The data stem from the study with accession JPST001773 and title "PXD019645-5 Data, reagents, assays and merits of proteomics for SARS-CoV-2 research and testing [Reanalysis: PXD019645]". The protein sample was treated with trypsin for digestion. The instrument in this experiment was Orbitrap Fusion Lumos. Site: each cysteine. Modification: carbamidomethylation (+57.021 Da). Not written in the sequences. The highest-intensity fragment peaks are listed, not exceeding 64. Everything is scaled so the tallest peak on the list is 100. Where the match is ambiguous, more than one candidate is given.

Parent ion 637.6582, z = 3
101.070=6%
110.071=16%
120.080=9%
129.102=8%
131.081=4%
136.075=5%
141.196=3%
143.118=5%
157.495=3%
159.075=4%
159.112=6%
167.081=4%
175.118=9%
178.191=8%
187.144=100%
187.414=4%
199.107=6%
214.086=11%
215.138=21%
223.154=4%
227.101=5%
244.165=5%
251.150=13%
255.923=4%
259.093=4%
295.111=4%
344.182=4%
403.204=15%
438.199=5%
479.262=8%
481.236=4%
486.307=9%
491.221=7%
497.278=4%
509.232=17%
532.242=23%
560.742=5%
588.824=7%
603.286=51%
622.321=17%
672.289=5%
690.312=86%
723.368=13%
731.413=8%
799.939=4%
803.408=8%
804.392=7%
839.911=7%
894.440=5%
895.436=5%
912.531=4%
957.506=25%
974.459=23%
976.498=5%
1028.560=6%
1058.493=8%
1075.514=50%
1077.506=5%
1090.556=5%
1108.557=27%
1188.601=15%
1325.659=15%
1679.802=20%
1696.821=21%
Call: TLEELHLTGNLSAENNR - 0.99
Modifications: none
Calculated monoisotopic mass: 1909.9494 Da
Error: +1.8 ppm
Matched intensity: 71%
Bonds covered: 12 of 16
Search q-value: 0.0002
Residues whose order the peaks leave open: T1-L2, E4-L5, G9-N10
Marked peaks: 110.071: imm(H) | 131.081: int TG-CO | 159.075: int TG | 175.118: y(1) | 187.144: a(2) | 215.138: b(2) | 223.154: int LH-CO | 251.150: int LH | 259.093: int EE | 344.182: b(3) | 403.204: y(3) | 509.232: int EELH | 532.242: y(4) | 603.286: y(5) | 690.312: y(6) | 723.368: b(6) | 803.408: y(7) | 839.911: y(15)-H2O++ | 974.459: y(9) | 976.498: b(9)-H2O | 1058.493: y(10)-NH3 | 1075.514: y(10) | 1090.556: b(10)-H2O | 1108.557: b(10) | 1188.601: y(11) | 1325.659: y(12) | 1679.802: y(15)-NH3 | 1696.821: y(15)